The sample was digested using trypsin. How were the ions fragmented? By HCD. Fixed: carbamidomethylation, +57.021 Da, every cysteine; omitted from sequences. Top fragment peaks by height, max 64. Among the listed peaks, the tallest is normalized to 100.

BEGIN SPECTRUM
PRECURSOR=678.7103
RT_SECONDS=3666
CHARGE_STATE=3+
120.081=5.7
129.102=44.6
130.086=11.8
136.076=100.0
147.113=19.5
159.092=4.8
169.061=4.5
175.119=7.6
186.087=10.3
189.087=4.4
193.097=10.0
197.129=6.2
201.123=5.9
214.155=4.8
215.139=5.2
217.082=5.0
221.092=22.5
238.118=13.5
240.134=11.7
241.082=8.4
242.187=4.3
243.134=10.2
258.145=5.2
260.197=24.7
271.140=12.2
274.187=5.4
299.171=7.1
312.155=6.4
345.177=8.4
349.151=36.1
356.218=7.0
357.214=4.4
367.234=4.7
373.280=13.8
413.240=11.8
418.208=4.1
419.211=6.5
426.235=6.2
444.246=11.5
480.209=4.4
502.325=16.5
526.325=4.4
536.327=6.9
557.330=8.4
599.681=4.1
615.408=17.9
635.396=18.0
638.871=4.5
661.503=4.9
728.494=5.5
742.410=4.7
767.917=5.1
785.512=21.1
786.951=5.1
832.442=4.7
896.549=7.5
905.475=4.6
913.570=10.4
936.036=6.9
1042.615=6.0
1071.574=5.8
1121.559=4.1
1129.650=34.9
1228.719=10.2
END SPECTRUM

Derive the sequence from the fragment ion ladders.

Precursor: m/z 678.7103; charge: 3+; neutral mass: 2033.109 Da.

y ions read from the C-terminal end; the starting point is water plus a proton (19.018):
y1 147.113: +128.095 = K
y2 260.197: +113.084 = L/I
y3 373.280: +113.083 = L/I
y4 502.325: +129.045 = E
y5 615.408: +113.083 = L/I
y6 728.494: +113.086 = L/I
y7 785.512: +57.018 = G
y8 913.570: +128.058 = Q
y9 1042.615: +129.045 = E
y10 1129.650: +87.035 = S
y11 1228.719: +99.069 = V
Spacing between the final y ion and MH+: 805.40 = a gap (residues unknown)

In the b series, reading runs from the N-terminus and begins at a proton (1.007):
b2 221.092: +220.085 = a gap consistent with G + Y
b3 349.151: +128.059 = Q
b 905.475: +556.324 = a gap (residues unknown)
b 1121.559: +216.084 = a gap consistent with D + T, or E + S

b 349.151 plus y 1228.719 differs from the neutral mass plus two protons by 457.25 = a gap (residues unknown)

Partial sequence: (220.085 Da)Q(457.25 Da)VSEQGLLELLK. Read L as L or I.

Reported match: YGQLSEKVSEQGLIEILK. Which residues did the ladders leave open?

220.085 = YG (calculated 220.085)
457.25 = LSEK (calculated 457.254)
The whole peptide comes to 2033.104 Da, against 2033.109 measured.

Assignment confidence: firm
Peaks accounted for: immonium Y (136.076) | y1-H2O (129.102) | b3 (349.151) | y10 (1129.650) | y2 (260.197) | b2 (221.092) | y7 (785.512) | y1 (147.113) | y5 (615.408) | y4 (502.325) | y3 (373.280) | y1-NH3 (130.086) | internal GLIE (413.240) | internal EK-H2O (240.134) | internal SEKV (444.246) | y8 (913.570) | internal GQ (186.087) | y11 (1228.719) | internal IE (243.134) | a2 (193.097) | internal SEK (345.177) | y8-NH3 (896.549) | internal GQL (299.171) | internal LIE (356.218) | y17++ (936.036) | y9 (1042.615) | internal LS (201.123) | y6 (728.494) | internal IE-CO (215.139) | internal EK (258.145) | y14++ (786.951) | internal SE (217.082) | b8 (905.475) | internal EKV (357.214) | internal SE-CO (189.087) | y2-H2O (242.187) | b10 (1121.559)